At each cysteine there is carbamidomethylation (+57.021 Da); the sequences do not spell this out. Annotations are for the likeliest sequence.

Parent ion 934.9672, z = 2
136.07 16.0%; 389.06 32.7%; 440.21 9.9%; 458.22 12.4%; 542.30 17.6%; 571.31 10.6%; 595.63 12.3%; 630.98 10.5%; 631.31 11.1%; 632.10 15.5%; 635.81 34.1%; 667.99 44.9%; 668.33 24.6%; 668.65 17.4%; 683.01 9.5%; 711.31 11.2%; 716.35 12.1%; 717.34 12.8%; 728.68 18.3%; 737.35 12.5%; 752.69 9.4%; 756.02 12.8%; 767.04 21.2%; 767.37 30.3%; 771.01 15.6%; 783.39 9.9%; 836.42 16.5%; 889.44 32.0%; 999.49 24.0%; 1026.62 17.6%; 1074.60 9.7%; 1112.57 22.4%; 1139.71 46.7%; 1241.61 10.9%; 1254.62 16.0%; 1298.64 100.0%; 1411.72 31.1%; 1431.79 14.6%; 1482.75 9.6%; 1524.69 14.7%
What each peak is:
- 737.35: y6+
- 836.42: y7+ +V
- 999.49: y8+ +Y
- 1112.57: y9+ +L
- 1241.61: y10+ +E
- 1298.64: y11+ +G
- 1411.72: y12+ +L
- 1482.75: y13+ +A
- 458.22: b5+
- 571.31: b6+ +L
- 440.21: b5-H2O+
Leading candidate: SIGEALGELYVEQEFGK
Est. probability: 99%
Precursor mass error: -0.3 ppm; Intensity explained: 32%; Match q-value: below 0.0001; Stretches of unproven order: S1-E4, E12-K17

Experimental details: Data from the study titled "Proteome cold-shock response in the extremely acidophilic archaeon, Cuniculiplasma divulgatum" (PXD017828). Taxonomy: Cuniculiplasma divulgatum. The sample: strain: S5 (JCM 30642T); material: cells; medium: modified DSMZ medium 88. The peptides come from proteins digested with trypsin.